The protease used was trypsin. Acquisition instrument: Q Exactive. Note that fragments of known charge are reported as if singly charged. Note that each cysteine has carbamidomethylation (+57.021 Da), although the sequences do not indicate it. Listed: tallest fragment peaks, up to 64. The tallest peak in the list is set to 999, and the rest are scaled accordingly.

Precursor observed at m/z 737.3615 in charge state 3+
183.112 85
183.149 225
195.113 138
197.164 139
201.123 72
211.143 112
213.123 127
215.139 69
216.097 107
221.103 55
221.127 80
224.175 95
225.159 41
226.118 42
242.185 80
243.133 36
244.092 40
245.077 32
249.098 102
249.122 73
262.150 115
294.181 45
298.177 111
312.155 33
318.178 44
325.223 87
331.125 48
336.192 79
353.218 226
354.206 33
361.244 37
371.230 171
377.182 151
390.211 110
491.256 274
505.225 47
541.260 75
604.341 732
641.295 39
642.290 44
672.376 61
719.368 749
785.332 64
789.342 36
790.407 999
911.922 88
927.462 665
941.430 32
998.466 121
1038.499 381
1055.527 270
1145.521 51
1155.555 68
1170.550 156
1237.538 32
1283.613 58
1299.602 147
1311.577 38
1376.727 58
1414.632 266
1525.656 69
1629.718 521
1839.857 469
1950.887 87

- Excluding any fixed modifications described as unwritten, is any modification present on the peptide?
  Modifications to report: none.

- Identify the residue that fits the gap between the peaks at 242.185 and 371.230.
  Gap of 129.045 observed, consistent with residue mass 129.043 for glutamate (E).

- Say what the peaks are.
  m/z 262.150: y2 +SR
m/z 390.211: y3 +Q
m/z 491.256: y4 +T
m/z 604.341: y5 +L
m/z 719.368: y6 +D
m/z 790.407: y7 +A
m/z 927.462: y8 +H
m/z 1055.527: y9 +Q
m/z 1170.550: y10 +D
m/z 1299.602: y11 +E
m/z 1414.632: y12 +D
m/z 1629.718: y14 +SQ
m/z 1839.857: y16 +PL
m/z 242.185: b2 +KL
m/z 371.230: b3 +E
m/z 1155.555: b10
m/z 1283.613: b11 +Q
m/z 1038.499: y9-NH3
m/z 641.295: y11-H2O 2+
m/z 1525.656: y13-NH3
m/z 911.922: y16-NH3 2+
m/z 1950.887: y17-H2O
m/z 224.175: b2-H2O
m/z 225.159: b2-NH3
m/z 353.218: b3-H2O
m/z 354.206: b3-NH3
m/z 183.112: int(LS-H2O)
m/z 183.149: int(PL-CO)
m/z 201.123: int(LS)
m/z 211.143: int(PL)
m/z 215.139: int(LT)
m/z 216.097: int(SQ)
m/z 243.133: int(LE)
m/z 244.092: int(QD)
m/z 245.077: int(DE)
m/z 298.177: int(PLS)
m/z 331.125: int(SQD)
m/z 541.260: int(PLSQD)

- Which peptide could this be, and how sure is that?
  KLEPLSQDEDQHADLTQSR
Match probability: 99%
Other candidates: none close

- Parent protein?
  Deoxyhypusine synthase (DHPS, P49366), residues 73 to 91.

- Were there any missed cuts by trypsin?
  missed=1; after K1.

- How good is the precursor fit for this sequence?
  +0.7 ppm, based on a calculated m/z of 737.3610.